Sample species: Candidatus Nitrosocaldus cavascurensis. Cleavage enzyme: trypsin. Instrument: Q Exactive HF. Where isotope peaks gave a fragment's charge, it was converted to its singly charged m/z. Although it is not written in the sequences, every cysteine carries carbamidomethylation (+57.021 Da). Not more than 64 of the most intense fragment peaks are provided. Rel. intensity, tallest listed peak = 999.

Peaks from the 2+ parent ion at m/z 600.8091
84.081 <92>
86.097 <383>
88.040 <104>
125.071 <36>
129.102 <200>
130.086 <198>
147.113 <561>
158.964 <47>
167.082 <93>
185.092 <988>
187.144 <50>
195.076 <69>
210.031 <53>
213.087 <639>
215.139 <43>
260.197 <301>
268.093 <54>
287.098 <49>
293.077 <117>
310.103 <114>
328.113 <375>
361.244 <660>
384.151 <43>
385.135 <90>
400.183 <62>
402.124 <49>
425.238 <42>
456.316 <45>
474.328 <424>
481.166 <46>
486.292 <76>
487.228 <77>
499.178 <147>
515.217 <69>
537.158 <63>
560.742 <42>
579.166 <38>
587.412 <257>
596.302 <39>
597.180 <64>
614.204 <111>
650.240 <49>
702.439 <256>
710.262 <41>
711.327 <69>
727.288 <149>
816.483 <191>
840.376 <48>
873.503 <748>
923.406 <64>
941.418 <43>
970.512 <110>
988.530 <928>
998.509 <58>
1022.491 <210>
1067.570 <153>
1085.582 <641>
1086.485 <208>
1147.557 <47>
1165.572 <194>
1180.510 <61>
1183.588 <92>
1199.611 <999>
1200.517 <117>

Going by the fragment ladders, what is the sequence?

Precursor (2+) at m/z 600.8091: neutral mass 1199.604 Da.

In the y series, reading runs from the C-terminus and begins at water plus a proton (19.018):
y1 147.113: +128.095 = K
y2 260.197: +113.084 = L/I
y3 361.244: +101.047 = T
y4 474.328: +113.084 = L/I
y5 587.412: +113.084 = L/I
y6 702.439: +115.027 = D
y7 816.483: +114.044 = N
y8 873.503: +57.020 = G
y9 988.530: +115.027 = D
y10 1085.582: +97.052 = P
Between the last y ion and the whole peptide (MH+): 115.03 = D

Reading the b ions from the N-terminus, with a proton (1.007) as the start:
b2 213.087: +212.080 = tentatively D + P, order unknown
b3 328.113: +115.026 = D
b4 385.135: +57.022 = G
b5 499.178: +114.043 = N
b6 614.204: +115.026 = D
b7 727.288: +113.084 = L/I
b8 840.376: +113.088 = L/I
b9 941.418: +101.042 = T
From the final b ion to the full peptide (MH+, water subtracted): 241.18 = tentatively K + L/I, order unknown

DPDGNDILTIK, calculated mass 1199.603 Da, is the peptide that was matched. These steps cannot tell L from I.

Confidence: confident, 99%
Peak assignments:
m/z 84.081: imm. K-NH3
m/z 86.097: imm. L/I
m/z 88.040: a1+
m/z 129.102: y1-H2O+
m/z 130.086: y1-NH3+
m/z 147.113: y1+
m/z 185.092: a2+
m/z 187.144: int LT-CO
m/z 195.076: b2-H2O+
m/z 213.087: b2+
m/z 215.139: int LT
m/z 260.197: y2+
m/z 287.098: int DGN
m/z 310.103: b3-H2O+
m/z 328.113: b3+
m/z 361.244: y3+
m/z 384.151: int PDGN
m/z 385.135: b4+
m/z 400.183: int GNDI
m/z 402.124: int DGND
m/z 456.316: y4-H2O+
m/z 474.328: y4+
m/z 481.166: b5-H2O+
m/z 499.178: b5+
m/z 587.412: y5+
m/z 597.180: b6-NH3+
m/z 614.204: b6+
m/z 702.439: y6+
m/z 710.262: b7-NH3+
m/z 727.288: b7+
m/z 816.483: y7+
m/z 840.376: b8+
m/z 873.503: y8+
m/z 923.406: b9-H2O+
m/z 941.418: b9+
m/z 970.512: y9-H2O+
m/z 988.530: y9+
m/z 1067.570: y10-H2O+
m/z 1085.582: y10+